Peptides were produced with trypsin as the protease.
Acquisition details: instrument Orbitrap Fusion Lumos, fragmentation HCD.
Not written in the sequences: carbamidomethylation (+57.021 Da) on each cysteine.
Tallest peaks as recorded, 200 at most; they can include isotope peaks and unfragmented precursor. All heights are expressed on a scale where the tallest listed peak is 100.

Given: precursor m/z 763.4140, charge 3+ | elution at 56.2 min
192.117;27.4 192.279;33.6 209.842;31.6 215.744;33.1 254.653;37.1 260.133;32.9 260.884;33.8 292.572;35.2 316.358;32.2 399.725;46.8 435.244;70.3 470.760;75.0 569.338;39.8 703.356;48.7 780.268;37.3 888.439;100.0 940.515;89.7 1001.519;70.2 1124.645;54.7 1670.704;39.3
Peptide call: RIEAVTGAAALAYLNAAEEQVK
Assignment confidence: 90%
PTMs: none
Elemental formula: C100H166N28O33
Calculated monoisotopic mass: 2287.2172 Da
Error: +1.3 ppm
Matched intensity: 61%
Cleavages seen: 8 of 21
Neutral mass: 2287.220 Da
Fragment annotation: 888.439 y(8); 940.515 b(10); 470.760 b(10) 2+; 435.244 b(9) 2+; 1001.519 y(9); 1124.645 b(12); 703.356 y(6); 399.725 b(8) 2+; 569.338 b(5)